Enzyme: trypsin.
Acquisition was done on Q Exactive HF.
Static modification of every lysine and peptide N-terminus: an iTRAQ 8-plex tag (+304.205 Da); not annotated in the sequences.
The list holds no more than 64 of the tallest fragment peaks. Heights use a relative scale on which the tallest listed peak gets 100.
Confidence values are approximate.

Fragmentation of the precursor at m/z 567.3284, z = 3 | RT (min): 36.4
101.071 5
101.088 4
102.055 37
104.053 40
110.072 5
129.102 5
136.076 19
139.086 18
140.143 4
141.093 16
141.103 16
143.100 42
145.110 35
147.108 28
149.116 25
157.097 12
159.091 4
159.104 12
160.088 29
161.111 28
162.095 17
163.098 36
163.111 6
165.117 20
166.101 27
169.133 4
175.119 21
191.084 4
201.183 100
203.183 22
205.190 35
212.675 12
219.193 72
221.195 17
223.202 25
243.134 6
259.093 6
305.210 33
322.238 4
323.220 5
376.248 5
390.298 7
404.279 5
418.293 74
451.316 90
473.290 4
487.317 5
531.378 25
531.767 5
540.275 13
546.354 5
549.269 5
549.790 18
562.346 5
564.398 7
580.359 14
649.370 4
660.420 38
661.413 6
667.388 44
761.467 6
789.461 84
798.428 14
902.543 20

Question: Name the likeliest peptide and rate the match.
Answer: LLEEIMSEK (confidence 99%)

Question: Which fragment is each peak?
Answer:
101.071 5 unknown
101.088 4 unknown
102.055 37 E immonium
104.053 40 M immonium
110.072 5 unknown
129.102 5 unknown
136.076 19 unknown
139.086 18 unknown
140.143 4 unknown
141.093 16 unknown
141.103 16 unknown
143.100 42 unknown
145.110 35 unknown
147.108 28 unknown
149.116 25 unknown
157.097 12 unknown
159.091 4 unknown
159.104 12 unknown
160.088 29 unknown
161.111 28 unknown
162.095 17 unknown
163.098 36 unknown
163.111 6 unknown
165.117 20 unknown
166.101 27 unknown
169.133 4 unknown
175.119 21 unknown
191.084 4 unknown
201.183 100 unknown
203.183 22 unknown
205.190 35 unknown
212.675 12 unknown
219.193 72 unknown
221.195 17 unknown
223.202 25 unknown
243.134 6 unknown
259.093 6 unknown
305.210 33 tag ion
322.238 4 unknown
323.220 5 unknown
376.248 5 unknown
390.298 7 a1+
404.279 5 unknown
418.293 74 b1+
451.316 90 y1+
473.290 4 unknown
487.317 5 unknown
531.378 25 b2+
531.767 5 unknown
540.275 13 unknown
546.354 5 unknown
549.269 5 unknown
549.790 18 unknown
562.346 5 y2-H2O+
564.398 7 unknown
580.359 14 y2+
649.370 4 unknown
660.420 38 b3+
661.413 6 unknown
667.388 44 y3+
761.467 6 a4+
789.461 84 b4+
798.428 14 y4+
902.543 20 b5+